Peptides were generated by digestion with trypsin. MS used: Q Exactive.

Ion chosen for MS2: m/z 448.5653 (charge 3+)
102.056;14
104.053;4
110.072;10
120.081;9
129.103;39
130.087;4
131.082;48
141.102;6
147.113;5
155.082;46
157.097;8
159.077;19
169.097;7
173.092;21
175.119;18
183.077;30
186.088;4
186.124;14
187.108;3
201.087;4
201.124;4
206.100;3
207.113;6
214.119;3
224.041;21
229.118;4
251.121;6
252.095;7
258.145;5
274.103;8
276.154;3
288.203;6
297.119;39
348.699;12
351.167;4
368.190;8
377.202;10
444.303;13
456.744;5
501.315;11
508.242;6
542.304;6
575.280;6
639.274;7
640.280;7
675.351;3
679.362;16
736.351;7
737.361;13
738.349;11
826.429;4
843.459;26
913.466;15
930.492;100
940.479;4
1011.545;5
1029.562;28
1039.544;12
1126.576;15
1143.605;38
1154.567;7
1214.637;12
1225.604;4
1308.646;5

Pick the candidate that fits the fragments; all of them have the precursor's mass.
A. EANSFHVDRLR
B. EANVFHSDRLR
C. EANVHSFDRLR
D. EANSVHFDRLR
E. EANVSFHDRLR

Answer: E (EANVSFHDRLR). Series b and y, matched ions: 7 for A, 8 for B, 8 for C, 8 for D and 10 for E.

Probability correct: 99%
Annotation: 175.12: y(1); 288.20: y(2); 444.30: y(3); 348.70: y(5)^2; 843.46: y(6); 930.49: y(7); 1029.56: y(8); 1143.61: y(9); 1214.64: y(10); 201.09: b(2); 542.30: y(4)-NH3; 679.36: y(5)-NH3; 826.43: y(6)-NH3; 913.47: y(7)-NH3; 456.74: y(7)-H2O^2; 1011.55: y(8)-H2O; 1126.58: y(9)-NH3; 183.08: b(2)-H2O; 297.12: b(3)-H2O; 102.06: a(1); 173.09: a(2); 169.10: internal-VS-H2O; 186.09: internal-AN; 186.12: internal-NV-CO; 187.11: internal-VS; 214.12: internal-NV; 110.07: imm(H); 120.08: imm(F)